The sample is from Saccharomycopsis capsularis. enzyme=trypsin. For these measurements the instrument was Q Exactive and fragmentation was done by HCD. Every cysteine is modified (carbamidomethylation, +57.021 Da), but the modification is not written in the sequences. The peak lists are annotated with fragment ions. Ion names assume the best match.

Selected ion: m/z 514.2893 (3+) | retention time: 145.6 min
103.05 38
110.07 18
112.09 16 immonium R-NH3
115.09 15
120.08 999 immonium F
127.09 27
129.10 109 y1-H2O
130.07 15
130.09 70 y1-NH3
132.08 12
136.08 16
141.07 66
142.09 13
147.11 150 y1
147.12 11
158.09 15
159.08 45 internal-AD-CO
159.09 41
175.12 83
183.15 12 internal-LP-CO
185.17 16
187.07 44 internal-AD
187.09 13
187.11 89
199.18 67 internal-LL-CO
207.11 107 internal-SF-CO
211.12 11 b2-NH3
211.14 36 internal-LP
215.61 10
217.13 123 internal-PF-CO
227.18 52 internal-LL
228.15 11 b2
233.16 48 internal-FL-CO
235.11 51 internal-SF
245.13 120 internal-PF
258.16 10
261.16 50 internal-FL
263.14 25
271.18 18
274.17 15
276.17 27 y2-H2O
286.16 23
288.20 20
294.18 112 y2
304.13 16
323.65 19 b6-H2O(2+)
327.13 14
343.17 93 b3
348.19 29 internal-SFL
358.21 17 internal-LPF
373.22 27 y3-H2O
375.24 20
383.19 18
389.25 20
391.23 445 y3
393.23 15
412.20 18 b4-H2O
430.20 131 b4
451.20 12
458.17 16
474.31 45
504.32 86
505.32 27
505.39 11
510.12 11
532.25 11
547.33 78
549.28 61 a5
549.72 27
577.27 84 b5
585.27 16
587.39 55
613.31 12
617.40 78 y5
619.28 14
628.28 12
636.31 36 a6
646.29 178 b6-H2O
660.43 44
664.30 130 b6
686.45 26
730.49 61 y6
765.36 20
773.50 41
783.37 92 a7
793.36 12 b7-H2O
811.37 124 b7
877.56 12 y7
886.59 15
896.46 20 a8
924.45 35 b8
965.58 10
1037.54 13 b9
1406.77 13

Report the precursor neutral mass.
It comes to 1539.846 Da, via (m/z − 1.00728) × 3.

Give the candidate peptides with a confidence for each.
1) RADSFSFLLLPFK (near certain, 99%)

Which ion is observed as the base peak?
The ion immonium F gives the peak at m/z 120.08; it corresponds to the immonium ion of phenylalanine.

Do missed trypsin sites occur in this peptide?
The missed-cleavage count is 1, with no cut after R1.

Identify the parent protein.
HotDog ACOT-type domain-containing protein (DASC09_026820, A0AAV5QL57, Saccharomycopsis crataegensis), residues 102 to 114.